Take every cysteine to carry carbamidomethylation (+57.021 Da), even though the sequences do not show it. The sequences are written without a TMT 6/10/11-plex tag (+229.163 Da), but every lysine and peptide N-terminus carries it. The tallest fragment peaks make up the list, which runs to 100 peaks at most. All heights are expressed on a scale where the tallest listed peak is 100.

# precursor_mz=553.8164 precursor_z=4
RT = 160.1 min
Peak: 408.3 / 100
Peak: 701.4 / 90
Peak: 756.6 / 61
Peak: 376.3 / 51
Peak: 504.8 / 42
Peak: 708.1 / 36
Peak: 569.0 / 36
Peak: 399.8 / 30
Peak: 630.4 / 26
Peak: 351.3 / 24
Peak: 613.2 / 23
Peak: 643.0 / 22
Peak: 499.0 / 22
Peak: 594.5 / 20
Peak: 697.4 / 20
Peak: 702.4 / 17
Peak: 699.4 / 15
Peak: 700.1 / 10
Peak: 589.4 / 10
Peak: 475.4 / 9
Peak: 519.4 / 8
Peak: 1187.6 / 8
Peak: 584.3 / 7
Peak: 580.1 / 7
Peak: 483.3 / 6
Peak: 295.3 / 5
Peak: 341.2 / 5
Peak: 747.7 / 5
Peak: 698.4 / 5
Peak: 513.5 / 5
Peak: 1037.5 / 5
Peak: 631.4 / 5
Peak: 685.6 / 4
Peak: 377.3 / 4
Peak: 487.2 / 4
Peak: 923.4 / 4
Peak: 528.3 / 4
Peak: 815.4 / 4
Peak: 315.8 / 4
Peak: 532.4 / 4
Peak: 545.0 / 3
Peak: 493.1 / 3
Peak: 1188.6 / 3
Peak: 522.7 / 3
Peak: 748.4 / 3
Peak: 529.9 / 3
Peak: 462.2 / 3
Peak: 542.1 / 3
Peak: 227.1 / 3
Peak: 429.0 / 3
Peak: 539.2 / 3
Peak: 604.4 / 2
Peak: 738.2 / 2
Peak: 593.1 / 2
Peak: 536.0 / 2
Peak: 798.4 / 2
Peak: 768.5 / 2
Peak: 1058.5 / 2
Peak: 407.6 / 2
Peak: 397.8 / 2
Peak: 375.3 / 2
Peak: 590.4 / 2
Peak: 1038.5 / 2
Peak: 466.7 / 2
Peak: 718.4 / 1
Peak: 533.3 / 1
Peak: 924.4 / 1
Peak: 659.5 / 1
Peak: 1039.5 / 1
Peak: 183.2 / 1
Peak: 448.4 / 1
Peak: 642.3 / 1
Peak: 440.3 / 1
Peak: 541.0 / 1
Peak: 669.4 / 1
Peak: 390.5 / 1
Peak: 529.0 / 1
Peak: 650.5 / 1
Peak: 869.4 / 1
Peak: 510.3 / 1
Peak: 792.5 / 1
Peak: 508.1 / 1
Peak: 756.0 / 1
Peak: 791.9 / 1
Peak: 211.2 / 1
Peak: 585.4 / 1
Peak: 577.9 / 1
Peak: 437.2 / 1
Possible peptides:
1) GPVFAPPYEPLPENVK	99%
Theoretical neutral mass: 2211.2345 Da
Backbone bonds with an ion: 11 of 15
Order taken from the database: G1-V3, P7-Y8, P12-E13
Annotated peaks:
y3^2+: 295.3
b5^2+: 351.3
y1: 376.3
y1 13C: 377.3
b6^2+: 399.8
y5^2+: 408.3
y2: 475.4
b3: 483.3
y7^2+: 513.5
b8^2+: 529.9
y8-H2O^2+: 569.0
y3: 589.4
y3 13C: 590.4
b9^2+: 594.5
b4: 630.4
b4 13C: 631.4
b10^2+: 643.0
b5: 701.4
b5 13C: 702.4
y10^2+: 708.1
y11^2+: 756.6
y5: 815.4
b9: 1187.6
b9 13C: 1188.6

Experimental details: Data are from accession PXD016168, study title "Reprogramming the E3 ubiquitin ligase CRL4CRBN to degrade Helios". Derived from Homo sapiens. Sample conditions: run type: fraction series; strain: Jurkat; material: cells; health: T-cell acute lymphoblastic leukemia cell line; time: 4 hours; tmt channels: vehicle (DMSO) x3, ALV1 1 µM, ALV2 1 µM; fraction: 3. Digest: trypsin. Peptides were fragmented with CID and the spectra were recorded on Orbitrap Fusion Lumos. Expect fragment mass errors of up to 0.5 m/z.